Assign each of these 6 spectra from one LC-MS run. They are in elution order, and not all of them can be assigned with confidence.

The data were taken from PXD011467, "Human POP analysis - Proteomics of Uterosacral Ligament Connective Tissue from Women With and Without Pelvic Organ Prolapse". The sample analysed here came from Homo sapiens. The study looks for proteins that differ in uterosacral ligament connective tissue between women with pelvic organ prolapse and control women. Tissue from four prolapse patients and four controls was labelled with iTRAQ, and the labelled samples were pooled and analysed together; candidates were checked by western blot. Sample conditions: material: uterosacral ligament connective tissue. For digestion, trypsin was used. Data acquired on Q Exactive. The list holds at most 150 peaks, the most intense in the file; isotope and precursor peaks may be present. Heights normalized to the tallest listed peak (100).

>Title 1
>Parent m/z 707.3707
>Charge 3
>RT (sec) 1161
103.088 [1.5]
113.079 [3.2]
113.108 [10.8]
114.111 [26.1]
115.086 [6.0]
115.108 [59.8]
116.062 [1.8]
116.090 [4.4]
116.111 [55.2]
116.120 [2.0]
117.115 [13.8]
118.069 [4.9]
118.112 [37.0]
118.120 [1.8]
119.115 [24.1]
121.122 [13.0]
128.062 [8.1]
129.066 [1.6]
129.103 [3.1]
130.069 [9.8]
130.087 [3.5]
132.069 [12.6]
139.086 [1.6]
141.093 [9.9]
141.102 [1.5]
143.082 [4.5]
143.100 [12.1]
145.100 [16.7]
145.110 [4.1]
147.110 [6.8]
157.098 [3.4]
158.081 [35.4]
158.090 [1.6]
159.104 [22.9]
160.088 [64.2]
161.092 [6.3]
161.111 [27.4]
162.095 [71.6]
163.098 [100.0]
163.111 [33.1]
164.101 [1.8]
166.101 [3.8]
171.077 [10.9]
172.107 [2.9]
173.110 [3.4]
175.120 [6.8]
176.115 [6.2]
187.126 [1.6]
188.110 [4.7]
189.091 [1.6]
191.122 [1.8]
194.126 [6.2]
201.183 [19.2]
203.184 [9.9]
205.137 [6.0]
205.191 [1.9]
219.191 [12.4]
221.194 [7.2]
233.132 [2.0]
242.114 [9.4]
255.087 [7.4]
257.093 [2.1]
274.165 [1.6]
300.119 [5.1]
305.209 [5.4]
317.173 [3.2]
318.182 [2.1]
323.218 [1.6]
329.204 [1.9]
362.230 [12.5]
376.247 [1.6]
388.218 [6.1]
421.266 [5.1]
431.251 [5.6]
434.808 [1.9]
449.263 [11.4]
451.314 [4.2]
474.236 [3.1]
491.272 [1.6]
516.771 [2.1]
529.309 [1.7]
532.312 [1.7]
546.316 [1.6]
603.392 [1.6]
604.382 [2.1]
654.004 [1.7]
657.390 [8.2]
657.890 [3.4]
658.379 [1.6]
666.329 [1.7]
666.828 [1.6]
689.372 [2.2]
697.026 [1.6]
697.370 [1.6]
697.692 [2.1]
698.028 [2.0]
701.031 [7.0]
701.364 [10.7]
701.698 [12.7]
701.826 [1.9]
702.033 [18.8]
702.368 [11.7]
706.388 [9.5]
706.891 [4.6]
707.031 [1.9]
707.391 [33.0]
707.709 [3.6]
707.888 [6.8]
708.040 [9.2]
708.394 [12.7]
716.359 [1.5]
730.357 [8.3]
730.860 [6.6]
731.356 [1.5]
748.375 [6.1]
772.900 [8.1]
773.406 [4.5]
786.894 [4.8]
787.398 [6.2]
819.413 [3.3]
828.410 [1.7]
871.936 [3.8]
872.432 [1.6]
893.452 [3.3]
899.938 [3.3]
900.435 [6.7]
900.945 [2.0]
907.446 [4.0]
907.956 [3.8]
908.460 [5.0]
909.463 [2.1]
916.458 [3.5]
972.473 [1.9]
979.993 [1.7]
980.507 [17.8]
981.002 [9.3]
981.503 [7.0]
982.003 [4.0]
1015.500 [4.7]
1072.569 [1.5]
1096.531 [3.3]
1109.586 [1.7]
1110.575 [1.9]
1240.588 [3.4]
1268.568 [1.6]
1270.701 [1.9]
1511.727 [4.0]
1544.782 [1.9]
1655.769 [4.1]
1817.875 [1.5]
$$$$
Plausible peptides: unknown

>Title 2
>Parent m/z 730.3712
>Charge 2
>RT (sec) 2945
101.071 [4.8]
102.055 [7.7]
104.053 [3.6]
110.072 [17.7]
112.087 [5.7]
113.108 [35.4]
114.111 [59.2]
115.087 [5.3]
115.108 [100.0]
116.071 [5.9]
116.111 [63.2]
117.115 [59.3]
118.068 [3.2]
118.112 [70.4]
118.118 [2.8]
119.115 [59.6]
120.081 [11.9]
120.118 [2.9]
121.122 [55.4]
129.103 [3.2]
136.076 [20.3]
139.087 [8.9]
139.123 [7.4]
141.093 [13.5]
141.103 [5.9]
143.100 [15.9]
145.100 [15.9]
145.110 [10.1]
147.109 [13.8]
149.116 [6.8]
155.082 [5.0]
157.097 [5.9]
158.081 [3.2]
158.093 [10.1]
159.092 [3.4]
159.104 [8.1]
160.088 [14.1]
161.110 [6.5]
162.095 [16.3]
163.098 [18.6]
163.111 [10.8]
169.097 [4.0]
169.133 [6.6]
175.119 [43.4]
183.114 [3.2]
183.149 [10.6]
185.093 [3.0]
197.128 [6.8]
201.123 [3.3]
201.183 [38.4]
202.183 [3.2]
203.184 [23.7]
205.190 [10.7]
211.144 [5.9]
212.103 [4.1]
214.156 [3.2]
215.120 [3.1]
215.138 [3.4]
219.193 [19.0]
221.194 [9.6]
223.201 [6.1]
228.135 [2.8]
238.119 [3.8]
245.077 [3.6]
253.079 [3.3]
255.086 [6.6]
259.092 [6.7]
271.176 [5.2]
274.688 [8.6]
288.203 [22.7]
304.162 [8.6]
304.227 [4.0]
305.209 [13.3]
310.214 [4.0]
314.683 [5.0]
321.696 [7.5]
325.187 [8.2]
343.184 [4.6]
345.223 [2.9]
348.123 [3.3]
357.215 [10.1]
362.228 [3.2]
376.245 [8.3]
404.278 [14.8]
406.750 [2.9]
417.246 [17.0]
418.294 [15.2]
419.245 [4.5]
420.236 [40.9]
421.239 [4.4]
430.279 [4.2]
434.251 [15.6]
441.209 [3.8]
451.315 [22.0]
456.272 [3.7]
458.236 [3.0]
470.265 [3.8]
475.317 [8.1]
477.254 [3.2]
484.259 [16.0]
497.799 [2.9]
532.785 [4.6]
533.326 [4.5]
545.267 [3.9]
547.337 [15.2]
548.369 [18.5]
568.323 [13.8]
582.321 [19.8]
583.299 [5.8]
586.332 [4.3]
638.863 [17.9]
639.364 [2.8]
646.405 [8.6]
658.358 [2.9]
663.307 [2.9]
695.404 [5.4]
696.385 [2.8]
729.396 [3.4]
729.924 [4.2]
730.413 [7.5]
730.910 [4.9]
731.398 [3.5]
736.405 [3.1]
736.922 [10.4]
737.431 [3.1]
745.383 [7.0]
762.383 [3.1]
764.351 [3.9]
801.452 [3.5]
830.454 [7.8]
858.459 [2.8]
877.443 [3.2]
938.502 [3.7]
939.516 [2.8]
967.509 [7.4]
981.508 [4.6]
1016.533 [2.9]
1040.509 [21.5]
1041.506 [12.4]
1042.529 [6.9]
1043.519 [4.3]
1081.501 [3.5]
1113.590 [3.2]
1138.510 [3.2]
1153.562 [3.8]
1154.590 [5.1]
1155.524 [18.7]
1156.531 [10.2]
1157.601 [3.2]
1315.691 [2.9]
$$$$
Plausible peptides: {"[+304.2054]-N[+0.9840]YITMDELR": "90%", "[+304.2054]-NYITMDELR isolated at M+1": "5%"}
Species: Homo sapiens
Fragment annotation under the best match: 102.06: immonium E; 104.05: immonium M; 112.09: immonium R-NH3; 113.11: tag reporter; 114.11: tag reporter; 115.11: tag reporter; 116.11: tag reporter; 117.12: tag reporter; 118.11: tag reporter; 118.12: tag reporter; 119.12: tag reporter; 120.12: tag reporter; 121.12: tag reporter; 136.08: immonium Y; 158.09: y1-NH3; 175.12: y1; 271.18: y2-NH3; 288.20: y2; 348.12: internal-TMD; 417.25: y3; 420.24: b1; 421.24: b1 13C; 583.30: b2; 663.31: y5; 696.39: b3; 764.35: y6; 877.44: y7; 1040.51: y8; 1041.51: y8 13C; 1043.52: b6; 1155.52: b7-NH3; 1156.53: b7-NH3 13C

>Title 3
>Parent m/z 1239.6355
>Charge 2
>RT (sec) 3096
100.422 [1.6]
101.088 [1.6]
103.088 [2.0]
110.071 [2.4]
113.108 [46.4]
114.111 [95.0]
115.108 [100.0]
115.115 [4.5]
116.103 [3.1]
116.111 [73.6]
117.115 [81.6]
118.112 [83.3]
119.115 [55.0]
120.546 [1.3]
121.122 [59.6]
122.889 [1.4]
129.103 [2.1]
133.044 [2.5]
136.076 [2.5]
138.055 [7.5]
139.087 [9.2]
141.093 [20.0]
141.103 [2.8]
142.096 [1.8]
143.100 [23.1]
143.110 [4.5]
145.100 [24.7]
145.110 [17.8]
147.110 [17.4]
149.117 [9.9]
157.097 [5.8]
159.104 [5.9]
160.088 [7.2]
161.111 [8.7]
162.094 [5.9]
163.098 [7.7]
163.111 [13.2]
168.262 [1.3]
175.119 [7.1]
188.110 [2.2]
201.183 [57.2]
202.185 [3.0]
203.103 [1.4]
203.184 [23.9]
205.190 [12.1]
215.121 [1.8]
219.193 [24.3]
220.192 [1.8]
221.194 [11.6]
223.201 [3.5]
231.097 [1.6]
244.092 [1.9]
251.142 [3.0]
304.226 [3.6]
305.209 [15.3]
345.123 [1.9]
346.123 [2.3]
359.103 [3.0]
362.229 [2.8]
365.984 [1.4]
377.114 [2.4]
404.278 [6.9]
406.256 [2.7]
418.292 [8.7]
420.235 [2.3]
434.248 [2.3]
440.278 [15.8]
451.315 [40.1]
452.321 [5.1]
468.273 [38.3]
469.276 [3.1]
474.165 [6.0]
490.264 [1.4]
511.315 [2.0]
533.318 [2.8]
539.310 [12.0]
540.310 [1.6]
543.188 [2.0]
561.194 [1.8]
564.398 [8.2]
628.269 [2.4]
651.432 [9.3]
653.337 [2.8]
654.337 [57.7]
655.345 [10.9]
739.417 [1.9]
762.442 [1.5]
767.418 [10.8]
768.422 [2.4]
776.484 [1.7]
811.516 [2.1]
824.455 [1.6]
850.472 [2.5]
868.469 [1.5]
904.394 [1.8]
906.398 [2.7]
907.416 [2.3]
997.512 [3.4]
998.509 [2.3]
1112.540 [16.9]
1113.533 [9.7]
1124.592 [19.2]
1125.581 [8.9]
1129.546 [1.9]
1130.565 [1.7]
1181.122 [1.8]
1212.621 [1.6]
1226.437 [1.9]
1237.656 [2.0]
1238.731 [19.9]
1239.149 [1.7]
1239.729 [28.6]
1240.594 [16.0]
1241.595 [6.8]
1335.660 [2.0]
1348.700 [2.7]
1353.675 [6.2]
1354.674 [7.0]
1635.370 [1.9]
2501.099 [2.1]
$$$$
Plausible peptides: {"[+304.2054]-YADLTEDQLPSC[+57.0215]ESLK[+304.2054] isolated at M+1": "99%"}
Species: Homo sapiens
Fragment annotation: 113.11: tag reporter; 114.11: tag reporter; 115.11: tag reporter; 115.12: tag reporter; 116.10: tag reporter; 116.11: tag reporter; 117.12: tag reporter; 118.11: tag reporter; 119.12: tag reporter; 121.12: tag reporter; 133.04: immonium C(cam); 136.08: immonium Y; 305.21: tag ion; 345.12: internal-PSC[+57.0215]; 346.12: internal-TED; 440.28: a1; 451.32: y1; 452.32: y1 13C; 468.27: b1; 469.28: b1 13C; 474.17: internal-PSC[+57.0215]E; 511.32: a2; 539.31: b2; 540.31: b2 13C; 561.19: internal-PSC[+57.0215]ES; 564.40: y2; 651.43: y3; 654.34: b3; 655.35: b3 13C; 767.42: b4; 768.42: b4 13C; 868.47: b5; 997.51: b6; 998.51: b6 13C; 1112.54: b7; 1124.59: y7; 1237.66: y8; 1335.66: b9-H2O; 1348.70: y9-NH3; 1353.68: b9; 1354.67: b9 13C

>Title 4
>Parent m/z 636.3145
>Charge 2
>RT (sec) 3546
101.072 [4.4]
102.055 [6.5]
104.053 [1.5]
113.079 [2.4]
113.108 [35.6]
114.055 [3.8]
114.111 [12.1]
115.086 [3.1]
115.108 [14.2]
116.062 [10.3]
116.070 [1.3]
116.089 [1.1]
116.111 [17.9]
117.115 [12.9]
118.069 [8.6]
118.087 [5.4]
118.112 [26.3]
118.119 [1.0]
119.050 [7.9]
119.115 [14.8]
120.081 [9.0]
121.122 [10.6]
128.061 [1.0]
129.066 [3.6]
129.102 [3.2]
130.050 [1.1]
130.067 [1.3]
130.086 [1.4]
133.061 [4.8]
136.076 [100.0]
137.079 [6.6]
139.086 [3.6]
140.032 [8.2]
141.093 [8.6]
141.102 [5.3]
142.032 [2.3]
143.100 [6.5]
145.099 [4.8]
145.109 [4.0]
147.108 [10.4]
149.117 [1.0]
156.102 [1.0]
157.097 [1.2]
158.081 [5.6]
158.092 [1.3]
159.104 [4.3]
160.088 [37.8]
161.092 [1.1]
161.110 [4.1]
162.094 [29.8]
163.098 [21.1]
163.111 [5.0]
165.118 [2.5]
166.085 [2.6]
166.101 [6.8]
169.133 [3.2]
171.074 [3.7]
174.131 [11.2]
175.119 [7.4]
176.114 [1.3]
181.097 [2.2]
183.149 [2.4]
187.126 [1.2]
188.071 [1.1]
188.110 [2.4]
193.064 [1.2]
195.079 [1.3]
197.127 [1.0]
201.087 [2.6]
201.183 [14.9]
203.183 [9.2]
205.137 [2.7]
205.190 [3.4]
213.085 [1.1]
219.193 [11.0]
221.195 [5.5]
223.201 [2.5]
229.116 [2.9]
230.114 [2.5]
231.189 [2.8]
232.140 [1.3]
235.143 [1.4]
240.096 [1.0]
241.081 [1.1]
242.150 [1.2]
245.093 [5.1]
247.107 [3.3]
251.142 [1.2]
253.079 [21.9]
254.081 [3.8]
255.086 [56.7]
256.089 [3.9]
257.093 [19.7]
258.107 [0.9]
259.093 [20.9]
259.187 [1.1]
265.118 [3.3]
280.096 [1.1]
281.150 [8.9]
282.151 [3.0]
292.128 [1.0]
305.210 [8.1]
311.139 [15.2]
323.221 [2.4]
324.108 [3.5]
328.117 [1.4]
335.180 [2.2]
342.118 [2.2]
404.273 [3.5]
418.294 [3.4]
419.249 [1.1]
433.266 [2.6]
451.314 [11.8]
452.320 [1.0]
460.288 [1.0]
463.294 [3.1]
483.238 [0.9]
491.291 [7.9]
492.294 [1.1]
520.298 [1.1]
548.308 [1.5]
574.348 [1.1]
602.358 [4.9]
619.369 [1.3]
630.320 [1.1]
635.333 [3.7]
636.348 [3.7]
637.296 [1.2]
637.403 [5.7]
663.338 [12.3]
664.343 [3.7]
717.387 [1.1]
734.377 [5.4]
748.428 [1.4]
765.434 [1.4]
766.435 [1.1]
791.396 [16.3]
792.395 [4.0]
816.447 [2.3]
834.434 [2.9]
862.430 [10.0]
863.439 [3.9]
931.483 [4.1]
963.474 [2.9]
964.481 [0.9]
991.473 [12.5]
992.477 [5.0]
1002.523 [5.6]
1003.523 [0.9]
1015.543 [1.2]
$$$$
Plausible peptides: {"[+304.2054]-WGDAGAEYV": "80%"}
Fragment annotation: 102.06: immonium E; 113.11: tag reporter; 114.11: tag reporter; 115.11: tag reporter; 116.11: tag reporter; 117.12: tag reporter; 118.11: tag reporter; 118.12: tag reporter; 119.12: tag reporter; 121.12: tag reporter; 136.08: immonium Y; 137.08: immonium Y 13C; 240.10: internal-GAE-H2O; 258.11: internal-GAE; 281.15: y2; 282.15: y2 13C; 305.21: tag ion; 463.29: a1; 491.29: b1; 492.29: b1 13C; 548.31: b2; 663.34: b3; 664.34: b3 13C; 734.38: b4; 791.40: b5; 792.40: b5 13C; 834.43: a6; 862.43: b6; 863.44: b6 13C; 963.47: a7; 964.48: a7 13C; 991.47: b7; 992.48: b7 13C

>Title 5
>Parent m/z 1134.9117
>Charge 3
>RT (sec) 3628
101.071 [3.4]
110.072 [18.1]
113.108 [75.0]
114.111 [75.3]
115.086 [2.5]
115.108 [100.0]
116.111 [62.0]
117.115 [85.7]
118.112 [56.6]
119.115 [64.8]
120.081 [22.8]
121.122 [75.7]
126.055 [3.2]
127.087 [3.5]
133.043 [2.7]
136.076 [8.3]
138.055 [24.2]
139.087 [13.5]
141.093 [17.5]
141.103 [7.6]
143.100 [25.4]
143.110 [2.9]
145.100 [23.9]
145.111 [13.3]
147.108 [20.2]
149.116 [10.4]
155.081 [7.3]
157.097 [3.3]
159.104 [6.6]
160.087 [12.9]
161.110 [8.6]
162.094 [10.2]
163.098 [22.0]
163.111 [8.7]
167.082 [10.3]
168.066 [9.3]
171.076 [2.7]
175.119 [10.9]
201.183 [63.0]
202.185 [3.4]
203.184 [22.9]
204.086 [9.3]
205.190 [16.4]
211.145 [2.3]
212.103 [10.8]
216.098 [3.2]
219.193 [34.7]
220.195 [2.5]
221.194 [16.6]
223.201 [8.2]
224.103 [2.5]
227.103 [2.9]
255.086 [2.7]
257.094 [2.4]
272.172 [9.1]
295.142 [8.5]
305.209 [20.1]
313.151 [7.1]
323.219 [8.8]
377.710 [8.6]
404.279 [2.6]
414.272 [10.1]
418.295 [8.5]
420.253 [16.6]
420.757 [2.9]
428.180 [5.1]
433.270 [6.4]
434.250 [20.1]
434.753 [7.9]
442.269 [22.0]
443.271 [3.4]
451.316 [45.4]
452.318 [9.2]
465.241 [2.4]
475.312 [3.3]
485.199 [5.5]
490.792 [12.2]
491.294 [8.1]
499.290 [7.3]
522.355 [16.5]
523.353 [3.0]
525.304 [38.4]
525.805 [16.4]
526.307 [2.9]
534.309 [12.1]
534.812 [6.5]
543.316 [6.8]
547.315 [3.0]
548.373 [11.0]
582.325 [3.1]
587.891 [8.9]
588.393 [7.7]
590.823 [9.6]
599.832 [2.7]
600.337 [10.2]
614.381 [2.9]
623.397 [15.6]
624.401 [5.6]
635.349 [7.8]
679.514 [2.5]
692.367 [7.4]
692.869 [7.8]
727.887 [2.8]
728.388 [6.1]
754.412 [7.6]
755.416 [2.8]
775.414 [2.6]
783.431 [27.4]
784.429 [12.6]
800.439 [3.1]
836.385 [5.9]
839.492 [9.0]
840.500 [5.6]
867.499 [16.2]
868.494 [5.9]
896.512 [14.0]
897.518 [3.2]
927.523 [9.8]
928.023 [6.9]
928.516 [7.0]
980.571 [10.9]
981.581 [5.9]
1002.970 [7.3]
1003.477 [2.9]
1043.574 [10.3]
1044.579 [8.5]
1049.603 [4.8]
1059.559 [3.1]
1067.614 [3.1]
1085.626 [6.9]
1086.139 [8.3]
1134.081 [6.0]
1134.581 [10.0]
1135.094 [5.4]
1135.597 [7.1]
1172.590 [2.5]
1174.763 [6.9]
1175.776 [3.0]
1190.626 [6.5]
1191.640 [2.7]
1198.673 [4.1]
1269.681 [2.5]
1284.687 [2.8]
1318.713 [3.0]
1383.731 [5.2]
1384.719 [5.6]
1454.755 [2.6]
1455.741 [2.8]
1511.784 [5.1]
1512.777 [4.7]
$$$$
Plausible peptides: {"[+304.2054]-HTGPGILSMANAGPNTN[+0.9840]GSQFFIC[+57.0215]TAK[+304.2054] isolated at M+2": "70%", "[+304.2054]-HTGPGILSMANAGPN[+0.9840]TNGSQFFIC[+57.0215]TAK[+304.2054] isolated at M+2": "15%", "[+304.2054]-HTGPGILSMANAGPNTNGSQFFIC[+57.0215]TAK[+304.2054] isolated at M+3": "5%"}
Species: Homo sapiens
Fragment annotation under the best match: 101.07: immonium Q; 110.07: immonium H; 113.11: tag reporter; 114.11: tag reporter; 115.11: tag reporter; 116.11: tag reporter; 117.12: tag reporter; 118.11: tag reporter; 119.12: tag reporter; 121.12: tag reporter; 133.04: immonium C(cam); 212.10: internal-GPG; 305.21: tag ion; 313.15: internal-PNT; 377.71: b5++; 414.27: a1; 434.25: b6++; 434.75: b6++ 13C; 442.27: b1; 443.27: b1 13C; 451.32: y1; 452.32: y1 13C; 485.20: internal-PNTN[+0.9840]G; 490.79: b7++; 491.29: b7++ 13C; 522.36: y2; 525.30: b2-H2O; 526.31: b2-H2O 13C; 534.31: b8++; 534.81: b8++ 13C; 543.32: b2; 582.33: b3-H2O; 590.82: b9-H2O++; 599.83: b9++; 600.34: b3; 623.40: y3; 624.40: y3 13C; 635.35: b10++; 692.37: b11++; 692.87: b11++ 13C; 727.89: b12++; 728.39: b12++ 13C; 754.41: b5; 755.42: b5 13C; 783.43: y4; 784.43: y4 13C; 867.50: b6; 896.51: y5; 897.52: y5 13C; 980.57: b7; 981.58: b7 13C; 1043.57: y6; 1044.58: y6 13C; 1049.60: b8-H2O; 1067.61: b8; 1269.68: b10; 1318.71: y8; 1383.73: b11; 1454.76: b12; 1511.78: b13; 1512.78: b13 13C

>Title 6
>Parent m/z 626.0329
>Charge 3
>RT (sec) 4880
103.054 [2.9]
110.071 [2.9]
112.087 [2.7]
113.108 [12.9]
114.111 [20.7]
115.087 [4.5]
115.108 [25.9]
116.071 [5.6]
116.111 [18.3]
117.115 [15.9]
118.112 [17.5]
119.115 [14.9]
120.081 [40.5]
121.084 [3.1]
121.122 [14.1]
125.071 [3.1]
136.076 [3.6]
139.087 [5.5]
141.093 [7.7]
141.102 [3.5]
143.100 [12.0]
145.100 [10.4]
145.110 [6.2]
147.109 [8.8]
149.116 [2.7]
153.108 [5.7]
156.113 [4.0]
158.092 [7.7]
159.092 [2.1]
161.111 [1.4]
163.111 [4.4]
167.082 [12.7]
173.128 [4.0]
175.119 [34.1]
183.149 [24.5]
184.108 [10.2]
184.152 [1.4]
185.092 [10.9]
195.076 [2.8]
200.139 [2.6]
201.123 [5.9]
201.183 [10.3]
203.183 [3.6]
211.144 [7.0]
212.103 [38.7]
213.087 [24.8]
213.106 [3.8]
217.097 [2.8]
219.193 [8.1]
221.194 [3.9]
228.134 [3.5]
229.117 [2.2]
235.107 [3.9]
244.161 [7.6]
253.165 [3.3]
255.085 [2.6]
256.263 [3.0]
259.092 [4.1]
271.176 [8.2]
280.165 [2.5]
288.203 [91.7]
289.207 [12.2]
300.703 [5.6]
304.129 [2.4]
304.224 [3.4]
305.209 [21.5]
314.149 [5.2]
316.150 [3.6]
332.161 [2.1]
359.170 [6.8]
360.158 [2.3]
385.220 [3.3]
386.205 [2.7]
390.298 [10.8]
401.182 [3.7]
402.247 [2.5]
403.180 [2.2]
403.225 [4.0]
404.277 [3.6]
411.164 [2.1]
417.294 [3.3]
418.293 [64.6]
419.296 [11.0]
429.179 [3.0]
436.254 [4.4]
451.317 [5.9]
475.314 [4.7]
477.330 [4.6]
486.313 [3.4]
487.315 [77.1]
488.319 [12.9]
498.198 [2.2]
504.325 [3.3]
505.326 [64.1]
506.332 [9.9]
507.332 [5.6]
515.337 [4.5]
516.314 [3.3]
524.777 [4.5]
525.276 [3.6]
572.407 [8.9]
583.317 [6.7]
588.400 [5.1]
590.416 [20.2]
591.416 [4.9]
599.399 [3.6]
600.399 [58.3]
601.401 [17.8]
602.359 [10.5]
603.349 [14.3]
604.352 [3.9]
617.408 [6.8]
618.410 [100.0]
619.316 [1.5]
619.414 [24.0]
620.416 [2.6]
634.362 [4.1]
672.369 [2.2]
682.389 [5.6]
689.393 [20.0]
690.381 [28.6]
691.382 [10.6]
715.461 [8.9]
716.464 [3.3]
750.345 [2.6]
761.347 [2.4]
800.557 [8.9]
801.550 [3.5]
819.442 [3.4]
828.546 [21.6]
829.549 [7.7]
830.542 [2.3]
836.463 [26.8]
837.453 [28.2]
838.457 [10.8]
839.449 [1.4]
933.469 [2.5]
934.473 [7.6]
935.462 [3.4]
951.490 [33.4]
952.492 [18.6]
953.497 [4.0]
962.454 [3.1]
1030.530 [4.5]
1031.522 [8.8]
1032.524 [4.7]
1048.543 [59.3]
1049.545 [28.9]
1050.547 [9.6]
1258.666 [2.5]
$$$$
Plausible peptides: {"[+304.2054]-ISLPLPNFSSLN[+0.9840]LR": "98%"}
Species: Homo sapiens
Fragment annotation: 112.09: immonium R-NH3; 113.11: tag reporter; 114.11: tag reporter; 115.11: tag reporter; 116.11: tag reporter; 117.12: tag reporter; 118.11: tag reporter; 119.12: tag reporter; 121.12: tag reporter; 158.09: y1-NH3; 173.13: internal-SL-CO; 175.12: y1; 183.15: internal-LP-CO; 184.11: internal-PN-CO; 184.15: internal-LP-CO 13C; 201.12: internal-SL; 211.14: internal-LP; 212.10: internal-PN; 213.11: internal-PN 13C; 217.10: internal-FS-H2O; 229.12: internal-LN[+0.9840]; 235.11: internal-FS; 271.18: y2-NH3; 288.20: y2; 289.21: y2 13C; 316.15: internal-SLN[+0.9840]; 359.17: internal-PNF; 385.22: y3-H2O; 386.21: y3-NH3; 390.30: a1; 403.18: internal-SSLN[+0.9840]; 403.23: y3; 418.29: b1; 419.30: b1 13C; 477.33: a2; 487.32: b2-H2O; 488.32: b2-H2O 13C; 505.33: b2; 506.33: b2 13C; 507.33: b2 13C2; 516.31: y4; 524.78: y9++; 525.28: y9++ 13C; 590.42: a3; 591.42: a3 13C; 600.40: b3-H2O; 601.40: b3-H2O 13C; 603.35: y5; 604.35: y5 13C; 618.41: b3; 619.41: b3 13C; 620.42: b3 13C2; 672.37: y6-H2O; 690.38: y6; 691.38: y6 13C; 715.46: b4; 716.46: b4 13C; 800.56: a5; 819.44: y7-H2O; 828.55: b5; 829.55: b5 13C; 837.45: y7; 838.46: y7 13C; 933.47: y8-H2O; 934.47: y8-NH3; 951.49: y8; 952.49: y8 13C; 953.50: y8 13C2; 1030.53: y9-H2O; 1031.52: y9-NH3; 1032.52: y9-NH3 13C; 1048.54: y9; 1049.55: y9 13C; 1050.55: y9 13C2; 1258.67: y11